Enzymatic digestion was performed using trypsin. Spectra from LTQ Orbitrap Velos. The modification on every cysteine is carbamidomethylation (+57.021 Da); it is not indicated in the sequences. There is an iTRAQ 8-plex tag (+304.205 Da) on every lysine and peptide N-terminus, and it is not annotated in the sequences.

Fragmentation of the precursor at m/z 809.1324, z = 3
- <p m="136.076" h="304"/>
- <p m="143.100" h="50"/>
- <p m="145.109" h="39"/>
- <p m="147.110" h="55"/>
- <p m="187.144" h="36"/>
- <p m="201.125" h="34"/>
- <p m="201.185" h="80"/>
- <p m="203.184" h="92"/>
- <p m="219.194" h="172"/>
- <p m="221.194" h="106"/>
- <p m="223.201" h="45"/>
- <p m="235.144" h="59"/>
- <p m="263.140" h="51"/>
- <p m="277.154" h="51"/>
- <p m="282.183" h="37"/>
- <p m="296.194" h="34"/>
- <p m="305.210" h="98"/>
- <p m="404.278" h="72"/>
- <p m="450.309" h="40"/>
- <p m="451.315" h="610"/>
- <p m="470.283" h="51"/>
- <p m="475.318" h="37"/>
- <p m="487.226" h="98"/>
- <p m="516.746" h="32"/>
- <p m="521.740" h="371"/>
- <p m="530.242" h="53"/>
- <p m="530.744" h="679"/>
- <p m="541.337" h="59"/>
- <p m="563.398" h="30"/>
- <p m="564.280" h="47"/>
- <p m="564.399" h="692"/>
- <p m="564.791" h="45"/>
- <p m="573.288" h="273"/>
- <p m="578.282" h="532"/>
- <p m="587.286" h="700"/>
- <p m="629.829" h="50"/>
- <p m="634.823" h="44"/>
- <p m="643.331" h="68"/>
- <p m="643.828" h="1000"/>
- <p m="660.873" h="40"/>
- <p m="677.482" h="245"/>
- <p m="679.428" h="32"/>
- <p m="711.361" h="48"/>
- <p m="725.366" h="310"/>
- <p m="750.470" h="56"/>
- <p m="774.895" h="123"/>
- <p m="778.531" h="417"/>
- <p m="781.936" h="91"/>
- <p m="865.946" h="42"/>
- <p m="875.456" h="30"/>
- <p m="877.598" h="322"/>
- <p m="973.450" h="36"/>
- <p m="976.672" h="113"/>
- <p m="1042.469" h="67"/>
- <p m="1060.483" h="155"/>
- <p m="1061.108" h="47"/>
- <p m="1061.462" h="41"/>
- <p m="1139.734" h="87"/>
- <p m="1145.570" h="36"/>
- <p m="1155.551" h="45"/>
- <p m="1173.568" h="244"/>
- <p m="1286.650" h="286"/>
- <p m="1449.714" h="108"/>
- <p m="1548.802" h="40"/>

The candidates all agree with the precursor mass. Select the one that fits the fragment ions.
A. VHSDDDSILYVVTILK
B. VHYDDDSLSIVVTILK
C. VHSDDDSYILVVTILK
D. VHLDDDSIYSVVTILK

Selected: A, VHSDDDSILYVVTILK. b and y ions with a match: 20 for A, 12 for B, 16 for C and 12 for D.

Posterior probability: 99%
Fragment annotation:
451.315: y1
564.399: y2
677.482: y3
778.531: y4
877.598: y5
976.672: y6
1139.734: y7
404.278: b1
541.337: b2
973.450: b6
487.226: b6++
1060.483: b7
530.744: b7++
1173.568: b8
587.286: b8++
1286.650: b9
643.828: b9++
1449.714: b10
725.366: b10++
774.895: b11++
1042.469: b7-H2O
521.740: b7-H2O++
1155.551: b8-H2O
578.282: b8-H2O++
634.823: b9-H2O++
865.946: b13-H2O++
1145.570: a8
235.144: internal YV-CO
263.140: internal YV
277.154: internal LY
136.076: Imm-Y
305.210: whole tag